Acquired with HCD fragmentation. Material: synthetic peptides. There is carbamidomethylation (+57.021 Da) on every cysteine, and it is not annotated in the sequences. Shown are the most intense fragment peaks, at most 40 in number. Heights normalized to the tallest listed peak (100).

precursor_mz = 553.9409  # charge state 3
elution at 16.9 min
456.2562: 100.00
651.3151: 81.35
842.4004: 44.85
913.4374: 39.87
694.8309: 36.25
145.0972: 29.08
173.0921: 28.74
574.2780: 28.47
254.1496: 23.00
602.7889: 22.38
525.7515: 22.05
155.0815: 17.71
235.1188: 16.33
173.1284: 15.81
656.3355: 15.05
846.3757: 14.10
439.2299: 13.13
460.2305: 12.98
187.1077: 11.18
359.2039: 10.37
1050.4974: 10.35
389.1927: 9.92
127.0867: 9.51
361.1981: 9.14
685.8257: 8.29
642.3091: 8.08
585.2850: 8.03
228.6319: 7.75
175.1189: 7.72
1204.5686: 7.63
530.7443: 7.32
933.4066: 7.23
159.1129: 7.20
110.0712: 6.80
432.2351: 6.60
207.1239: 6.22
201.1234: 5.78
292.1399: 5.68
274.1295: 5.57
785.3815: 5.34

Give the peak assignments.
ion	m/z
y1 +R	175.1189
y3 +PS	359.2039
y4 +P	456.2562
y4 2+	228.6319
y6 +AE	656.3355
y7 +E	785.3815
y8 +G	842.4004
y9 +A	913.4374
y10 +H	1050.4974
y10 2+	525.7515
y11 2+ +P	574.2780
y14 2+ +SPG	694.8309
b2 +AT	173.0921
b13	1204.5686
b13 2+	602.7889
b14 2+ +P	651.3151
y4-NH3	439.2299
y14-H2O 2+	685.8257
b2-H2O	155.0815
b3-H2O	254.1496
b14-H2O 2+	642.3091
a2	145.0972
VS-CO internal	159.1129
TV-CO internal	173.1284
VS internal	187.1077
TV internal	201.1234
PH-CO internal	207.1239
PH internal	235.1188
GPH internal	292.1399
PGPH internal	389.1927
PGPHA internal	460.2305
imm(H)	110.0712

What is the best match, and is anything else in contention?
#1 ATVSPGPHAGEAEPPSR (confidence 0.99)